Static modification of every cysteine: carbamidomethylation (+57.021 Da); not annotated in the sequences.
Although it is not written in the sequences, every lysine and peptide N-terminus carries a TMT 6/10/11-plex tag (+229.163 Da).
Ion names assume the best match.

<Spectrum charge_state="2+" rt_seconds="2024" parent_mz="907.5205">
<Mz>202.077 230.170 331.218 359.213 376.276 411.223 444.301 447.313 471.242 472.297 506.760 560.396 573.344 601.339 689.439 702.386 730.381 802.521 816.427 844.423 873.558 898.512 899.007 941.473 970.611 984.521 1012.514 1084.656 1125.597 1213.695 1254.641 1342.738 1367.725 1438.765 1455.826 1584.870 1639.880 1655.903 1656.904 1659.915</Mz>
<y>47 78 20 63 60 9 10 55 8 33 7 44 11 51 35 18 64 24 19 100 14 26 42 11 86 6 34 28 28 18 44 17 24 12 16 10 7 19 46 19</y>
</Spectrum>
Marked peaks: cleaved tag (230.170); a1 (331.218); b1 (359.213); y1 (376.276); internal PALE (411.223); a2 (444.301); y2 (447.313); b2 (472.297); y3 (560.396); a3 (573.344); b3 (601.339); y4 (689.439); a4 (702.386); b4 (730.381); y5 (802.521); a5 (816.427); b5 (844.423); y6 (873.558); prec-H2O++ (898.512); prec-NH3++ (899.007); b6 (941.473); y7 (970.611); a7 (984.521); b7 (1012.514); y8 (1084.656); b8 (1125.597); y9 (1213.695); b9 (1254.641); y10 (1342.738); b10 (1367.725); b11 (1438.765); y11 (1455.826)
Peptide call: ELEENPALEIAK, probability 0.99
Molecular formula: C75[13C]8H138N16[15N]2O26
Monoisotopic mass: 1813.0239 Da
Neutral mass: 1813.026 Da
Order not fixed by the main ion series: none

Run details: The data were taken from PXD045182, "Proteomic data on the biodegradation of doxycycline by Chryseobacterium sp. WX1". Sample source (organism): Chryseobacterium sp. P567. Sample details: strain: WX1; material: cells; time: 24 h; medium: doxycycline degradation medium. Protein digestion was performed with trypsin. Spectra were acquired by HCD fragmentation; the instrument was Orbitrap Exploris 480.